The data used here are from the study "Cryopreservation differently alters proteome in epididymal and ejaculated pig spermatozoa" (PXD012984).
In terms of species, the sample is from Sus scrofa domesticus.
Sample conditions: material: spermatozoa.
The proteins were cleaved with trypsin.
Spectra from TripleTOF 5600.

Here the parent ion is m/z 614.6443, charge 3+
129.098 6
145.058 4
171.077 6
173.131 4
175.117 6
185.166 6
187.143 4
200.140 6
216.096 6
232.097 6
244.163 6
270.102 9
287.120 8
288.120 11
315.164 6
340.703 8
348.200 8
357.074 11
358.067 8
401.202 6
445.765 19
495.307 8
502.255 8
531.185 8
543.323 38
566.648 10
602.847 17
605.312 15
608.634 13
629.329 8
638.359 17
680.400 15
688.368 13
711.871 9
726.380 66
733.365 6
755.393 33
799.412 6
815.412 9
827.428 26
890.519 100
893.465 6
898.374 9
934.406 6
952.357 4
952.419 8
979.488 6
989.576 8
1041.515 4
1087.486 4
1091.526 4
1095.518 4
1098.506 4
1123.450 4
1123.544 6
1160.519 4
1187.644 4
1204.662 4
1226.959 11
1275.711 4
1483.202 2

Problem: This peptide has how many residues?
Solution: It contains 18 residues.

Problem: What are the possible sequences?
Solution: SGSTSM[+15.9949]ASQVPLHPSLAR
Estimated confidence: almost certain

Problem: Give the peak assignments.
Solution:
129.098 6 ?
145.058 4 b2
171.077 6 ?
173.131 4 ?
175.117 6 y1
185.166 6 ?
187.143 4 ?
200.140 6 ?
216.096 6 int(SQ)
232.097 6 b3
244.163 6 ?
270.102 9 ?
287.120 8 ?
288.120 11 ?
315.164 6 int(SQV)
340.703 8 ?
348.200 8 int(PLH)
357.074 11 ?
358.067 8 ?
401.202 6 ?
445.765 19 y8^2
495.307 8 y9^2
502.255 8 ?
531.185 8 ?
543.323 38 y5
566.648 10 ?
602.847 17 y11^2
605.312 15 ?
608.634 13 parent-H2O^3
629.329 8 ?
638.359 17 y12^2
680.400 15 ?
688.368 13 ?
711.871 9 y13^2
726.380 66 ?
733.365 6 ?
755.393 33 y14^2
799.412 6 ?
815.412 9 ?
827.428 26 ?
890.519 100 y8
893.465 6 ?
898.374 9 ?
934.406 6 b10-H2O
952.357 4 ?
952.419 8 b10
979.488 6 ?
989.576 8 y9
1041.515 4 ?
1087.486 4 ?
1091.526 4 ?
1095.518 4 ?
1098.506 4 ?
1123.450 4 ?
1123.544 6 ?
1160.519 4 ?
1187.644 4 y11-NH3
1204.662 4 y11
1226.959 11 ?
1275.711 4 y12
1483.202 2 ?

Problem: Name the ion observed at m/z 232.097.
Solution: At m/z 232.097: b3, corresponding to the first 3 residues (SGS), charge 1+.

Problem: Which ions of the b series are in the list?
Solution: b2, b3 and b10.

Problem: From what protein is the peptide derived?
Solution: IQ domain-containing protein N (A0A8D0XMN2), residues 3589 to 3606 (other genes whose proteins hold it: 10).

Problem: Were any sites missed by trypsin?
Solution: No, none.